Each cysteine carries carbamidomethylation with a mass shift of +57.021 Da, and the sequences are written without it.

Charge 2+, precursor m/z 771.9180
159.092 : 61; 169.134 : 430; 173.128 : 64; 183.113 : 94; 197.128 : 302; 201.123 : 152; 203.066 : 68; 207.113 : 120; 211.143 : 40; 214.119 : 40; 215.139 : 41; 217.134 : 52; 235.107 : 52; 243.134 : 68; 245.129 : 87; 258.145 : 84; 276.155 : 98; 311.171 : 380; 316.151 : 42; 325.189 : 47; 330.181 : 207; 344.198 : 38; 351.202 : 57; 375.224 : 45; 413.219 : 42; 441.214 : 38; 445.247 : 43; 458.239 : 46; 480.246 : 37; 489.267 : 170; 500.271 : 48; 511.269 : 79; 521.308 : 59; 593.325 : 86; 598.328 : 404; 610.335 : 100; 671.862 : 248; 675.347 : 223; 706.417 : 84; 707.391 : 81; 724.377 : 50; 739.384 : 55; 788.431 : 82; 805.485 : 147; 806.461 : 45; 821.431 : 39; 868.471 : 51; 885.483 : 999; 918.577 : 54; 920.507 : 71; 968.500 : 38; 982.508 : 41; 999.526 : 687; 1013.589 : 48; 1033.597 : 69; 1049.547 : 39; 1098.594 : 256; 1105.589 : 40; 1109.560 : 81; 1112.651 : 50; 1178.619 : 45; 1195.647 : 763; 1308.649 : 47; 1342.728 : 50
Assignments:
y7 885.483
y10 1195.647
y8 999.526
internal-PV-CO 169.134
y10^2 598.328
internal-PVN 311.171
internal-PV 197.128
y9 1098.594
y11^2 671.862
y5 675.347
b3-H2O 330.181
y4 489.267
b2 201.123
internal-SF-CO 207.113
internal-PLWNV 610.335
y2 276.155
b2-H2O 183.113
internal-FP 245.129
y2-H2O 258.145
y6 788.431
internal-PVNPLW 707.391
internal-NPLW 511.269
a2 173.128
immonium W 159.092
internal-PVNPL 521.308
internal-FP-CO 217.134
internal-SF 235.107
y11 1342.728
y8^2 500.271
internal-NPL 325.189
internal-FPVN 458.239
y3 375.224
y10-NH3 1178.619
b4 445.247
y8-NH3 982.508
internal-PL 211.143
internal-VN 214.119
internal-FPV 344.198
Candidates, best first: {"LSFPVNPLWNVEK": 0.99}
Mods: none | Molecular formula: C74H111N17O19 | Calculated mass: 1541.8242 Da | Precursor mass error: -1.8 ppm | Protein: Cyclic di-GMP-binding protein (aq_1400, O67400) | Species: Aquifex aeolicus | Measured neutral mass: 1541.821 Da

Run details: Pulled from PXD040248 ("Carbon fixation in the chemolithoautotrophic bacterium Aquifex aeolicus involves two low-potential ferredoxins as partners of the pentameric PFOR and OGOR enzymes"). The analysed material came from Aquifex aeolicus. Proteolysis: trypsin. Fragmentation by HCD; spectra measured on Q Exactive.